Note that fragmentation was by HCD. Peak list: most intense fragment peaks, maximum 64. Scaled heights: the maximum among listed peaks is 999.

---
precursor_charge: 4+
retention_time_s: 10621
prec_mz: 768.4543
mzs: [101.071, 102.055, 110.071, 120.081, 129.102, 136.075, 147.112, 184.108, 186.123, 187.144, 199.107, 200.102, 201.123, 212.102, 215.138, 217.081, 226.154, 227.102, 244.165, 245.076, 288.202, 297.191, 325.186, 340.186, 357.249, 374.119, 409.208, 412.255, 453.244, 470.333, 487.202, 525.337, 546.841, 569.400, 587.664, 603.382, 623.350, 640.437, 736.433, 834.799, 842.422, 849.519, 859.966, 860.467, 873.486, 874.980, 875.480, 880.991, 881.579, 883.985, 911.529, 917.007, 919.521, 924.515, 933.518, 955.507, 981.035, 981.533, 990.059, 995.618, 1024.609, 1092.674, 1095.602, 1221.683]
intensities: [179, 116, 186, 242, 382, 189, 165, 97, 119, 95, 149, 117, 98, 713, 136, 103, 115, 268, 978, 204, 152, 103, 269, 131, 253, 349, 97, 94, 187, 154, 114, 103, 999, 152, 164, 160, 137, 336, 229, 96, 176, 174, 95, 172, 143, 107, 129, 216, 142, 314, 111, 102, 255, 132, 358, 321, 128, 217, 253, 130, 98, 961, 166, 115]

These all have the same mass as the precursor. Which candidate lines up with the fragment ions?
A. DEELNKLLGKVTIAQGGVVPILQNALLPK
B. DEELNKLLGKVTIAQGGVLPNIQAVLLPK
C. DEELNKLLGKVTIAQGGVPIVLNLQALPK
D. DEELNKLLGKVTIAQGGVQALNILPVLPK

The peptide is DEELNKLLGKVTIAQGGVLPNIQAVLLPK (B). Count the b and y ions that match: 12 for A, 21 for B, 12 for C and 11 for D.

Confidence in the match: 0.99
Fragment annotation: {"y1 +K": 147.11, "y2 +P": 244.17, "y3 +L": 357.25, "y4 +L": 470.33, "y5 +V": 569.40, "y6 +A": 640.44, "y8 +IQ": 881.58, "y9 +N": 995.62, "y10 +P": 1092.67, "y10 2+": 546.84, "y11 2+ +L": 603.38, "b2 +DE": 245.08, "b3 +E": 374.12, "b4 +L": 487.20, "b7 +NKL": 842.42, "b8 +L": 955.51, "b17 2+": 883.99, "b18 2+ +V": 933.52, "b19 2+ +L": 990.06, "b21 2+ +PN": 1095.60, "b24 3+ +IQA": 834.80, "y1-H2O": 129.10, "y2-H2O": 226.15, "b11-H2O": 1221.68, "b17-H2O 2+": 874.98, "b18-H2O 2+": 924.52, "a2": 217.08, "int PN-CO": 184.11, "int GK": 186.12, "int TI-CO": 187.14, "int AQ": 200.10, "int VT": 201.12, "int PN": 212.10, "int TI": 215.14, "int LPN": 325.19, "int IQAV": 412.26, "int PNIQ": 453.24, "int PNIQAV": 623.35, "imm(Q)": 101.07, "imm(E)": 102.06, "b17-H2O 2+ iso1": 875.48}